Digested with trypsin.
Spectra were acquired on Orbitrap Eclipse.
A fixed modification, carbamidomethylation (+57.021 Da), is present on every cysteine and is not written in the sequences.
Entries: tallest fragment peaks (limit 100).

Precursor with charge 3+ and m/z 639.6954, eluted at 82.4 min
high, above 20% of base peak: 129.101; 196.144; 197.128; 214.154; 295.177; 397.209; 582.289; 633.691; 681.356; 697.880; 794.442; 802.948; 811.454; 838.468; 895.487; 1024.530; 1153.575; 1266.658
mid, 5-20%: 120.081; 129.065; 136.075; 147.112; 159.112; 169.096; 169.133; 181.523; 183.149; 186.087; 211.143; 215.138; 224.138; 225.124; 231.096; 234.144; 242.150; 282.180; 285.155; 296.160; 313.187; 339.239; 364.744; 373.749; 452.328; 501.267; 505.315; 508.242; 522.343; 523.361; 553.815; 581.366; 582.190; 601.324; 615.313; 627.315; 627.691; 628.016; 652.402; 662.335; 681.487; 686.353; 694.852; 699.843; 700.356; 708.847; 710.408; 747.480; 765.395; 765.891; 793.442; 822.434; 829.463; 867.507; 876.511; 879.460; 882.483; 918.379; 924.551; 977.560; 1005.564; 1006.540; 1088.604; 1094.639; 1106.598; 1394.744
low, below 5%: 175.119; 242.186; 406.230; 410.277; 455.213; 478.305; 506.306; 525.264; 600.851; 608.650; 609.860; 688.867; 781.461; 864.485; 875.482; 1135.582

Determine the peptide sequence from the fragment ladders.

Precursor m/z = 639.6954, charge = 3+, neutral mass = 1916.064 Da.

The y ions, taken from the C-terminus, build up from water plus a proton (19.018):
y1 147.112: +128.094 = K
y2 234.144: +87.032 = S
y3 397.209: +163.065 = Y
y4 525.264: +128.055 = Q
y5 582.289: +57.025 = G
y6 681.356: +99.067 = V
y7 794.442: +113.086 = L/I
y8 895.487: +101.045 = T
y9 1024.530: +129.043 = E
y10 1153.575: +129.045 = E
y11 1266.658: +113.083 = L/I
y12 1394.744: +128.086 = K
Subtract the last y ion from the whole peptide (MH+): 522.33 = an open gap

Stepping through the b ions from the N-terminus, beginning from a proton (1.007):
b2 242.150: +241.143 = perhaps L/I + Q (order unknown)
b3 313.187: +71.037 = A

Given the precursor mass, the b ion at 313.187 and the y ion at 1394.744 break bonds that are 210.15 apart: perhaps L/I + P (order unknown)

The steps fix <gap 241.143>A<gap 210.15>KLEETLVGQYSK, where a mass stands for residues that they leave open. Leu and Ile weigh the same, so both are written L.

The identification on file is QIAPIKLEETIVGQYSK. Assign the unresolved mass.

241.143 Da is QI, whose residues add up to 241.143.
210.15 Da is PI, whose residues add up to 210.137.
The peptide's calculated mass is 1916.062 Da.

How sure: secure
Labelled peaks: y_1 = 147.112 | y_2 = 234.144 | y_3 = 397.209 | y_4 = 525.264 | y_5 = 582.289 | y_6 = 681.356 | y_7 = 794.442 | y_8 = 895.487 | y_9 = 1024.530 | y_10 = 1153.575 | y_11 = 1266.658 | y_12 = 1394.744 | y_12++ = 697.880 | y_14++ = 802.948 | y_15++ = 838.468 | b_2 = 242.150 | b_3 = 313.187 | y_1-H2O = 129.101 | y_4-NH3 = 508.242 | y_15-H2O++ = 829.463 | b_2-H2O = 224.138 | b_2-NH3 = 225.124 | b_3-H2O = 295.177 | b_3-NH3 = 296.160 | b_5-H2O = 505.315 | b_7-NH3 = 747.480 | b_7-H2O++ = 373.749 | b_8-NH3 = 876.511 | b_9-NH3 = 1005.564 | b_11-H2O++ = 609.860 | a_2 = 214.154 | p-H2O+++ = 633.691 | int. AP = 169.096 | int. PI-CO = 183.149 | int. GQ = 186.087 | int. TI-H2O = 197.128 | int. PI = 211.143 | int. TI = 215.138 | int. ET = 231.096 | int. IK = 242.186 | int. IAP = 282.180 | int. VGQ = 285.155 | int. PIK = 339.239 | int. APIK = 410.277 | int. PIKLE = 581.366 | int. PIKLEE = 710.408 | Imm-Y = 136.075